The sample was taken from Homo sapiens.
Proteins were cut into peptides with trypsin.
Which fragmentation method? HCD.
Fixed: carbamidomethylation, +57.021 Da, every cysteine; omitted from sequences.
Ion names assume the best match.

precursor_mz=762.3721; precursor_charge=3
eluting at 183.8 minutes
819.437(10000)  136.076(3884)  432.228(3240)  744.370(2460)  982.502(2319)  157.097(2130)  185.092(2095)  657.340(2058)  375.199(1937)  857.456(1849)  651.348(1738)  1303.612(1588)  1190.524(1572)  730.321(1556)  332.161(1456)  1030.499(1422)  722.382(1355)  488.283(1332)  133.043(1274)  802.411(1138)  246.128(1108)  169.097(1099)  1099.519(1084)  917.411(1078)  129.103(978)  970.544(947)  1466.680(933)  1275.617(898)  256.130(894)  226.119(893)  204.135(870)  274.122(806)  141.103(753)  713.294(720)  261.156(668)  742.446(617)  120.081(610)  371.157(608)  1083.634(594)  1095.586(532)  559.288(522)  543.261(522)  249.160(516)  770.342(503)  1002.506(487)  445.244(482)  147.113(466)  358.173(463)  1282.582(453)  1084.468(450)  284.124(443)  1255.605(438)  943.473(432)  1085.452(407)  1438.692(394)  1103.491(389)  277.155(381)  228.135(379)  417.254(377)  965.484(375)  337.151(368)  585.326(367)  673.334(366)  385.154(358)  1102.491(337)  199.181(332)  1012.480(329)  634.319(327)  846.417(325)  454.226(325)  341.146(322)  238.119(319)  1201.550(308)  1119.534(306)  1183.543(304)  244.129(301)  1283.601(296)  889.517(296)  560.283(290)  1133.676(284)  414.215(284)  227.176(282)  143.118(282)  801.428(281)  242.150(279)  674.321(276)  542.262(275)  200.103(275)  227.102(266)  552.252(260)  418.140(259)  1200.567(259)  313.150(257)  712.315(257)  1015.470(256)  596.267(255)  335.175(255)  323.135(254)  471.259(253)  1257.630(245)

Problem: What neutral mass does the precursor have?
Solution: 2284.094 Da = 3 × (m/z − 1.00728).

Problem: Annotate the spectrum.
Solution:
y7+: 819.437
imm(Y): 136.076
y8+: 982.502
a2+: 157.097
b2+: 185.092
y3+: 375.199
y5+: 651.348
b11+: 1303.612
b10+: 1190.524
int YPA: 332.161
b9+: 1030.499
y6+: 722.382
y4+: 488.283
imm(C(cam)): 133.043
y7-NH3+: 802.411
int IC-CO: 246.128
int PA: 169.097
b8+: 917.411
y1-H2O+: 129.103
b12+: 1466.680
a11+: 1275.617
b3+: 256.130
int IC: 274.122
int PA-CO: 141.103
y2+: 261.156
imm(F): 120.081
b4+: 371.157
y9+: 1095.586
int PAYLN: 559.288
int IY-CO: 249.160
b7+: 770.342
a9+: 1002.506
int IYPA: 445.244
y1+: 147.113
y3-NH3+: 358.173
int PAD: 284.124
y10+: 1255.605
int IY: 277.155
a3+: 228.135
int PAYLNN: 673.334
b9-H2O+: 1012.480
y5-NH3+: 634.319
b3-H2O+: 238.119
y2-NH3+: 244.129
y4-NH3+: 471.259

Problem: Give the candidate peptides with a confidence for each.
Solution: {"SPADQDRFICIYPAYLNNK": "almost certain, 99%"}
Likely co-fragmented peptide: QLCEQAPSTSVLLLSPQPMGK/3 at m/z 762.06, with y2+ 204.135, b2+ 242.150, y3+ 335.175, y4+ 432.228, y6+ 657.340, b6+ 730.321, y7+ 744.370, y8+ 857.456, y9+ 970.544, b10+ 1102.491, b11+ 1201.550